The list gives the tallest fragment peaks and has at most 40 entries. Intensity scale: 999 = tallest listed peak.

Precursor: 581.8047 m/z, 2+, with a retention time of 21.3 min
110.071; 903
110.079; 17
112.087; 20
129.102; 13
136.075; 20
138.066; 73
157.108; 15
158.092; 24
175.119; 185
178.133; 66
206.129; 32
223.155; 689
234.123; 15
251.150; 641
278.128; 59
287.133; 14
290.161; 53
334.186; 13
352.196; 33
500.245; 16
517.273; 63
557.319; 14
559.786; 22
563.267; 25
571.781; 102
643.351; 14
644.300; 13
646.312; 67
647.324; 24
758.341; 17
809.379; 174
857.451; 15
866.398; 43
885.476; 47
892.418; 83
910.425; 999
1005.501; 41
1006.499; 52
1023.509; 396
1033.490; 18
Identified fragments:
mz,ion
112.087,imm. R-NH3
157.108,y(1)-H2O
158.092,y(1)-NH3
175.119,y(1)
278.128,y(2)
643.351,b(6)
885.476,b(8)
1006.499,y(9)
Best candidate: RGTTVQLECR (75%)

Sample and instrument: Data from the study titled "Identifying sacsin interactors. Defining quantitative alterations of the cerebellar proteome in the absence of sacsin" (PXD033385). The study covers Homo sapiens and Mus musculus. Sample conditions: strain: C57BL/6; material: cerebellum; genotype: wild type; extract: whole tissue lysate (8 M urea); method: Orbitrap Exploris 480. Protease: trypsin. Spectra were acquired by HCD fragmentation.